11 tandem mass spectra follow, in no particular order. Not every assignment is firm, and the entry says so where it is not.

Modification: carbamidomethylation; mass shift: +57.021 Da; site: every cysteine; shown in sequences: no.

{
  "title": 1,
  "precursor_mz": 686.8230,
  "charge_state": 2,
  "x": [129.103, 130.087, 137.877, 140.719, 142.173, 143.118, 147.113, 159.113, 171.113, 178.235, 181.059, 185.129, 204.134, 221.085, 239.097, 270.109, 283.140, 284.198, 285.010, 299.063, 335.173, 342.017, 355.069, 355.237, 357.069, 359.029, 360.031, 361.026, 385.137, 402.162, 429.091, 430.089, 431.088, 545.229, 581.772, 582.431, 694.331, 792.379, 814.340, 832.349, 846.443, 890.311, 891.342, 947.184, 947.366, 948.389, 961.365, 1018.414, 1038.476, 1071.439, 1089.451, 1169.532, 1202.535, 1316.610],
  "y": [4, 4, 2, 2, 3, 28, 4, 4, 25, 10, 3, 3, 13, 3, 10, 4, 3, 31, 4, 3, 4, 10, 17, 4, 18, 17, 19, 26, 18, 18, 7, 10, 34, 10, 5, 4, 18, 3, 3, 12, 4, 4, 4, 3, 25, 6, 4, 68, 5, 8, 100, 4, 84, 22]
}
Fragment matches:
- 147.113: y1
- 204.134: y2
- 335.173: y3
- 832.349: y8
- 947.366: y9
- 1018.414: y10
- 1089.451: y11
- 545.229: y11 2+
- 1202.535: y12
- 171.113: b2
- 284.198: b3
- 355.237: b4
- 1038.476: b11
- 129.103: y1-H2O
- 130.087: y1-NH3
- 814.340: y8-H2O
- 1071.439: y11-H2O
- 143.118: a2
- 185.129: int LA
Plausible peptides:
1. GILAADESTGTMGK with a sodium ion in place of a proton (+21.982 Da); the site is not settled (90%)

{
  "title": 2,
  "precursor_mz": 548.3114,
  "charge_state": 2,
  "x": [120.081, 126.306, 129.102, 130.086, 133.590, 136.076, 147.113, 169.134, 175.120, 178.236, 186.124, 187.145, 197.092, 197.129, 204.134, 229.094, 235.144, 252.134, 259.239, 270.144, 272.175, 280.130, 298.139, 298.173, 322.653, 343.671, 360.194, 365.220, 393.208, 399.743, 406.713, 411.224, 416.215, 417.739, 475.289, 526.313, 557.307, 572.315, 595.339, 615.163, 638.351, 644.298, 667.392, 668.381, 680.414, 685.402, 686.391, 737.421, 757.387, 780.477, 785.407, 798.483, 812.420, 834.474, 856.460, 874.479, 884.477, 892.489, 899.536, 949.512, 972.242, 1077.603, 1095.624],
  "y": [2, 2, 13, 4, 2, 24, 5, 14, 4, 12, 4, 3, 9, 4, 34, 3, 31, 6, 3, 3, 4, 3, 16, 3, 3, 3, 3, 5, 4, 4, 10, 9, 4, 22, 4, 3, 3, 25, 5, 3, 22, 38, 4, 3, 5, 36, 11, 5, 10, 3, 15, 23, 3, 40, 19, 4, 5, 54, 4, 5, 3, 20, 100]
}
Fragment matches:
- 147.113: y1
- 204.134: y2
- 416.215: y4
- 572.315: y5
- 685.402: y6
- 798.483: y7
- 399.743: y7 2+
- 899.536: y8
- 197.092: b2
- 298.139: b3
- 411.224: b4
- 680.414: b6
- 892.489: b8
- 949.512: b9
- 129.102: y1-H2O
- 130.086: y1-NH3
- 186.124: y2-H2O
- 667.392: y6-H2O
- 780.477: y7-H2O
- 280.130: b3-H2O
- 874.479: b8-H2O
- 270.144: a3
- 1095.624: parent
Plausible peptides:
1. VN[-17.0265]TLIRPDGK (75%)
2. something else (25%)

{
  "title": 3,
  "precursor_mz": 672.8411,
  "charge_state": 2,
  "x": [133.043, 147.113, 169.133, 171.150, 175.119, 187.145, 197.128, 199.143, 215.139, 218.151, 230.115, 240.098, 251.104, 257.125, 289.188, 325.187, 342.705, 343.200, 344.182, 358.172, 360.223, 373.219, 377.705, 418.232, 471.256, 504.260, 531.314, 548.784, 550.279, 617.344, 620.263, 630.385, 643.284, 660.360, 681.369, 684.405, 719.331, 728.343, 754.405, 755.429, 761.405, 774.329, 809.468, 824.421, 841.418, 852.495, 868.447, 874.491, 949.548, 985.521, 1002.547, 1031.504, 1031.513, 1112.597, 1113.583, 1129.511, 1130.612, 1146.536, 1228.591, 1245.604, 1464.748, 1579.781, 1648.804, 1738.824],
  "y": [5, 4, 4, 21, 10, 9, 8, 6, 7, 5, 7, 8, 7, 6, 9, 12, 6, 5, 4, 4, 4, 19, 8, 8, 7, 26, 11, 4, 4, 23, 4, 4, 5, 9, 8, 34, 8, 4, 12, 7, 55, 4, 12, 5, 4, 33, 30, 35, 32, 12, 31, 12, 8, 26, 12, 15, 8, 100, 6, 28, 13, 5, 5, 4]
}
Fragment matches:
- 175.119: y1
- 373.219: y3
- 504.260: y4
- 617.344: y5
- 754.405: y6
- 377.705: y6 2+
- 868.447: y7
- 1031.513: y8
- 1146.536: y9
- 1245.604: y10
- 199.143: b2
- 728.343: b6
- 841.418: b7
- 1129.511: y9-NH3
- 171.150: a2
Plausible peptides:
1. VVN[+0.9840]YNHLMPTR (99%)
Mods: deamidation on N3 | Monoisotopic mass: 1343.6656 Da | Precursor mass error: +1.5 ppm | Explained intensity: 37%

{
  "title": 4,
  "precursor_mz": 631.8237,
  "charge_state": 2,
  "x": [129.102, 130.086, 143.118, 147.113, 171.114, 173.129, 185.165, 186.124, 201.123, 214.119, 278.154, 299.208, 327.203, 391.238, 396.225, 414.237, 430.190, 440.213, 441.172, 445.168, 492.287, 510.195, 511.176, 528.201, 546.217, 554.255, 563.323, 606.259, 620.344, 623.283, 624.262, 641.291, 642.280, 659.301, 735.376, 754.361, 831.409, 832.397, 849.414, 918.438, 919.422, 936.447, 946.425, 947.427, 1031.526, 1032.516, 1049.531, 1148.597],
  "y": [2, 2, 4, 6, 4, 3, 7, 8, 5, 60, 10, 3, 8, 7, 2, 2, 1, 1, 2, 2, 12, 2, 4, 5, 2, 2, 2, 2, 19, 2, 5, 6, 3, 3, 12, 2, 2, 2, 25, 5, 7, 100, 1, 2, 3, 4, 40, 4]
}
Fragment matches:
- 147.113: y1
- 278.154: y2
- 391.238: y3
- 492.287: y4
- 563.323: y5
- 620.344: y6
- 735.376: y7
- 849.414: y8
- 936.447: y9
- 1049.531: y10
- 1148.597: y11
- 214.119: b2
- 327.203: b3
- 414.237: b4
- 129.102: y1-H2O
- 130.086: y1-NH3
- 831.409: y8-H2O
- 918.438: y9-H2O
- 919.422: y9-NH3
- 1031.526: y10-H2O
- 396.225: b4-H2O
- 186.124: a2
- 299.208: a3
- 173.129: int IS-CO
- 201.123: int IS
Plausible peptides:
1. [+43.0058]-AVISNDGATIMK (80%)
2. something else (20%)

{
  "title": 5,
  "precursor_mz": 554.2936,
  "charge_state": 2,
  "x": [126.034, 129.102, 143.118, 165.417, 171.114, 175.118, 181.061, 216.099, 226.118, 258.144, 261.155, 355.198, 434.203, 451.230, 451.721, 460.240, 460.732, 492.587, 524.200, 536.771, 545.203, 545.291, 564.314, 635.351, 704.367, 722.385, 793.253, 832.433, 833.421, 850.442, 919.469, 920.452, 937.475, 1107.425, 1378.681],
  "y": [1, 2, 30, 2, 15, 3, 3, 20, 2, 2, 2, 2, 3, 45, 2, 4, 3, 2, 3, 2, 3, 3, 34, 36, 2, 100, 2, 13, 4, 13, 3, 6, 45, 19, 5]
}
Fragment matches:
- 175.118: y1
- 451.230: y3
- 564.314: y4
- 635.351: y5
- 722.385: y6
- 850.442: y7
- 937.475: y8
- 171.114: b2
- 258.144: b3
- 434.203: y3-NH3
- 704.367: y6-H2O
- 832.433: y7-H2O
- 833.421: y7-NH3
- 919.469: y8-H2O
- 920.452: y8-NH3
- 460.240: y8-H2O 2+
- 460.732: y8-NH3 2+
- 143.118: a2
- 545.291: parent-H2O 2+
- 216.099: int SQ
Plausible peptides:
1. GISQSALP[+15.9949]YR (75%)
2. something else (25%)

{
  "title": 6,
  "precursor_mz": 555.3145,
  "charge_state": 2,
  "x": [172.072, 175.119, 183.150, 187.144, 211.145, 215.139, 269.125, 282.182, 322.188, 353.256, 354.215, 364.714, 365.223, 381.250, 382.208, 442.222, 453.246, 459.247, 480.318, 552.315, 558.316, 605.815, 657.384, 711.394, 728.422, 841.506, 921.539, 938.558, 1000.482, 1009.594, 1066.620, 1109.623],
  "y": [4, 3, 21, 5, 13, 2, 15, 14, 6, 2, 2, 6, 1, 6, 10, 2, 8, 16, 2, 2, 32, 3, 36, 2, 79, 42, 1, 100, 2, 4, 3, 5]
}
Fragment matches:
- 175.119: y1
- 322.188: y2
- 459.247: y3
- 558.316: y4
- 657.384: y5
- 728.422: y6
- 364.714: y6 2+
- 841.506: y7
- 938.558: y8
- 1009.594: y9
- 172.072: b2
- 269.125: b3
- 382.208: b4
- 453.246: b5
- 552.315: b6
- 442.222: y3-NH3
- 711.394: y6-NH3
- 921.539: y8-NH3
- 354.215: a4
- 1109.623: parent
- 183.150: int PL-CO
- 211.145: int PL
- 282.182: int APL
- 381.250: int PLAV
- 480.318: int PLAVV
Plausible peptides:
1. [+43.0058]-GAPLAVVHFR (90%)
Mods: carbamylation on the N-terminus | Monoisotopic mass: 1108.6142 Da | Precursor mass error: +0.3 ppm | Explained intensity: 96%

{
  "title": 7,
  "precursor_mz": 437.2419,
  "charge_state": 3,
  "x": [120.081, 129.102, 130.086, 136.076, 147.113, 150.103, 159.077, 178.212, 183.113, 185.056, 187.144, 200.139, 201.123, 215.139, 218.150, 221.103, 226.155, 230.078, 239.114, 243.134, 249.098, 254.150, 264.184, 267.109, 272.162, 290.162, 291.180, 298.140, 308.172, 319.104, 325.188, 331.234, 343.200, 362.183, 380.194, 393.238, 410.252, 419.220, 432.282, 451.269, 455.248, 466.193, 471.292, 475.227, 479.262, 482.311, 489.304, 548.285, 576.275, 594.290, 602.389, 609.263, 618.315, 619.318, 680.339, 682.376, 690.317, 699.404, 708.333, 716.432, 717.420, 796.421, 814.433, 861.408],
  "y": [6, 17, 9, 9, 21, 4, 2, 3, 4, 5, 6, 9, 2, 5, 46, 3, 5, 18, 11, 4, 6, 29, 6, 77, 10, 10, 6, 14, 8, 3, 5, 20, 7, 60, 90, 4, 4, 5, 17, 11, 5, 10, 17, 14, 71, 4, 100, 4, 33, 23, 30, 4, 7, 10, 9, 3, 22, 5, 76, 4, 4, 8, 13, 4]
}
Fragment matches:
- 147.113: y1
- 218.150: y2
- 331.234: y3
- 432.282: y4
- 489.304: y5
- 602.389: y6
- 716.432: y7
- 267.109: b2
- 380.194: b3
- 479.262: b4
- 594.290: b5
- 708.333: b6
- 129.102: y1-H2O
- 130.086: y1-NH3
- 200.139: y2-H2O
- 201.123: y2-NH3
- 471.292: y5-H2O
- 699.404: y7-NH3
- 814.433: y8-NH3
- 249.098: b2-H2O
- 362.183: b3-H2O
- 576.275: b5-H2O
- 690.317: b6-H2O
- 861.408: b8-NH3
- 239.114: a2
- 451.269: a4
- 680.339: a6
- 159.077: int GT
- 187.144: int TI-CO
- 215.139: int TI
- 230.078: int N[+0.9840]N
- 243.134: int EL
- 254.150: int LGT-H2O
- 272.162: int LGT
- 343.200: int GTIA
Plausible peptides:
1. HELVN[+0.9840]NLGTIAK (98%)
Mods: deamidation on N5 | Monoisotopic mass: 1308.7038 Da | Precursor mass error: +0.1 ppm | Explained intensity: 83%

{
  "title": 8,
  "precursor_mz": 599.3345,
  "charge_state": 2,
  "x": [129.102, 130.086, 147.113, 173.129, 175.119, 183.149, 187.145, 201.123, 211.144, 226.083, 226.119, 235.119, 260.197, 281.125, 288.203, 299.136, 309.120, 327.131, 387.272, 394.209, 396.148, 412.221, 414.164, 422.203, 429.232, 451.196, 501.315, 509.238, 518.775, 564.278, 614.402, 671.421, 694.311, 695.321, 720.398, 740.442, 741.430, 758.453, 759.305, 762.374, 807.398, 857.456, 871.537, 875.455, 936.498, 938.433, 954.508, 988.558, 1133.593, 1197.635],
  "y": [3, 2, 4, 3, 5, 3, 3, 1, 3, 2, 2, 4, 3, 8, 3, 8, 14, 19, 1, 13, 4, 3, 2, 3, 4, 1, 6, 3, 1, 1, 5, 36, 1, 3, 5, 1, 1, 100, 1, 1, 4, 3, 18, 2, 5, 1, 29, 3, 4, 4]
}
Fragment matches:
- 175.119: y1
- 288.203: y2
- 387.272: y3
- 501.315: y4
- 614.402: y5
- 671.421: y6
- 758.453: y7
- 871.537: y8
- 226.083: b3
- 327.131: b4
- 740.442: y7-H2O
- 741.430: y7-NH3
- 309.120: b4-H2O
- 422.203: b5-H2O
- 509.238: b6-H2O
- 299.136: a4
- 173.129: int IS-CO
- 201.123: int IS
Plausible peptides:
1. D[-18.0106]AGTISGLNVLR (65%)
2. DAGT[-18.0106]ISGLNVLR (20%)
3. something else (15%)
Same sequence; the site is what is uncertain.

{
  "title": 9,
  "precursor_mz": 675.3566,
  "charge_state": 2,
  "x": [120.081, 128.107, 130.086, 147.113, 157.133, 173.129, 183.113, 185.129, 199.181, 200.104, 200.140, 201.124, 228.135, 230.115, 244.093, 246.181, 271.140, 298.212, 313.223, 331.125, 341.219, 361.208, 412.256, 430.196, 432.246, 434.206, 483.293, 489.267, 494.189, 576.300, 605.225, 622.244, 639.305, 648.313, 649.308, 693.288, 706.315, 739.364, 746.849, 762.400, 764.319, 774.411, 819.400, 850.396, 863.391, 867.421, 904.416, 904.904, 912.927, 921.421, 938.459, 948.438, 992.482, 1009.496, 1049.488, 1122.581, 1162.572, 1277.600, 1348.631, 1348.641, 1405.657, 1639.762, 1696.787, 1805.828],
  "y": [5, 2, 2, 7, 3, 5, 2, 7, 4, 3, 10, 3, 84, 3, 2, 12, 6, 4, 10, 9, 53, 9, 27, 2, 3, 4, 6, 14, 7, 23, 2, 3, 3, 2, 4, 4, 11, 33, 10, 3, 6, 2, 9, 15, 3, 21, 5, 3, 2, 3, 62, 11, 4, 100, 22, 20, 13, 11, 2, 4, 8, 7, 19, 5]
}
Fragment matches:
- 147.113: y1
- 246.181: y2
- 361.208: y3
- 432.246: y4
- 489.267: y5
- 576.300: y6
- 739.364: y7
- 867.421: y8
- 938.459: y9
- 1009.496: y10
- 1122.581: y11
- 228.135: b2
- 341.219: b3
- 412.256: b4
- 483.293: b5
- 774.411: b7
- 130.086: y1-NH3
- 850.396: y8-NH3
- 200.140: a2
- 313.223: a3
- 157.133: int IA-CO
- 185.129: int IA
- 200.104: int AQ
- 244.093: int GAD
- 271.140: int AAQ
- 298.212: int LIA
- 331.125: int SGAD
- 434.206: int AAQY
Plausible peptides:
1. [+43.0058]-ALIAAQYSGADVK (90%)
Mods: carbamylation on the N-terminus | Monoisotopic mass: 1348.6987 Da | Precursor mass error: -0.0 ppm | Explained intensity: 72%

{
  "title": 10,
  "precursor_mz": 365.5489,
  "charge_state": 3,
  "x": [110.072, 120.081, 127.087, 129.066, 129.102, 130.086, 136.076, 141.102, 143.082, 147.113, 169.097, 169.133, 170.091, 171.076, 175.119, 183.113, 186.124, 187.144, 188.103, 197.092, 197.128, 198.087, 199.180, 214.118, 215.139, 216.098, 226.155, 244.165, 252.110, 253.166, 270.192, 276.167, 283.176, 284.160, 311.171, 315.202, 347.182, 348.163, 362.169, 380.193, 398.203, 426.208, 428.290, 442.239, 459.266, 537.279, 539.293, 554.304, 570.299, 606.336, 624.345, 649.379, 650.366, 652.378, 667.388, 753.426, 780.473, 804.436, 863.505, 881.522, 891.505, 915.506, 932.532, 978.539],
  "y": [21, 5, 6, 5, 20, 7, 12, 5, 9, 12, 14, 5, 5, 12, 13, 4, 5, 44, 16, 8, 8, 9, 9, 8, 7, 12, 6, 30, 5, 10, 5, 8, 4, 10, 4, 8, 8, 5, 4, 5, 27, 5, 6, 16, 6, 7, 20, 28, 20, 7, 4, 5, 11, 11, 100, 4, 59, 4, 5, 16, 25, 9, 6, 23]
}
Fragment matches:
- 147.113: y1
- 398.203: y4
- 554.304: y5
- 667.388: y6
- 780.473: y7
- 881.522: y8
- 214.118: b2
- 891.505: b8
- 129.102: y1-H2O
- 130.086: y1-NH3
- 380.193: y4-H2O
- 537.279: y5-NH3
- 649.379: y6-H2O
- 650.366: y6-NH3
- 863.505: y8-H2O
- 978.539: y9-NH3
- 197.092: b2-NH3
- 186.124: a2
- 187.144: int TL-CO
- 188.103: int NT-CO
- 197.128: int TL-H2O
- 198.087: int NT-H2O
- 215.139: int TL
- 216.098: int NT
- 270.192: int IR
Plausible peptides:
1. VNTLIRPD[-18.0106]GK (85%)
2. something else (15%)
Mods: dehydration on D8 | Monoisotopic mass: 1093.6244 Da | Precursor mass error: +0.4 ppm | Explained intensity: 58%

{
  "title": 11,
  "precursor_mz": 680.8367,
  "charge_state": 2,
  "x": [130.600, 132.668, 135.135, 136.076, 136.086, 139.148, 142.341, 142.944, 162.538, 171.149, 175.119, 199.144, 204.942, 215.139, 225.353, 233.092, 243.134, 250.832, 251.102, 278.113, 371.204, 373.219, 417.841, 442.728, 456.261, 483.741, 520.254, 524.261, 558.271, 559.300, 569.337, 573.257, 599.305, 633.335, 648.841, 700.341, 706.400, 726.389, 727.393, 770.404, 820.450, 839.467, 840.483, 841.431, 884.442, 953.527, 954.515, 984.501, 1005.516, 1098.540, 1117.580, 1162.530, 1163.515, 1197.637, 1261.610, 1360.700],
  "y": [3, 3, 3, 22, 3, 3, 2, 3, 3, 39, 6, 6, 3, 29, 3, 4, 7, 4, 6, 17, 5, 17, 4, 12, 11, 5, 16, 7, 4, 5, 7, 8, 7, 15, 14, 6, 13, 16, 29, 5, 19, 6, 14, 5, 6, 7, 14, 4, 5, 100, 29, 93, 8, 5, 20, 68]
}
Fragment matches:
- 175.119: y1
- 373.219: y3
- 520.254: y4
- 633.335: y5
- 770.404: y6
- 884.442: y7
- 442.728: y7 2+
- 524.261: y8 2+
- 1162.530: y9
- 1261.610: y10
- 199.144: b2
- 841.431: b7
- 569.337: y5-CH4SO
- 706.400: y6-CH4SO
- 1098.540: y9-CH4SO
- 573.257: b5-H2O
- 171.149: a2
- 648.841: parent-CH4SO 2+
- 136.076: imm Y
Plausible peptides:
1. VVN[+0.9840]YNHLM[+15.9949]PTR (98%)
Mods: deamidation on N3 and oxidation on M8 | Monoisotopic mass: 1359.6605 Da | Precursor mass error: -1.2 ppm | Explained intensity: 53%

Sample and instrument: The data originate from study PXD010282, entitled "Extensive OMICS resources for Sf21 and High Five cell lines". Species listed for the study: Spodoptera frugiperda and Trichoplusia ni. Cleaved with trypsin. Peaks come from MaxQuant's processed lists, in which most multiply charged fragments are given as 1+.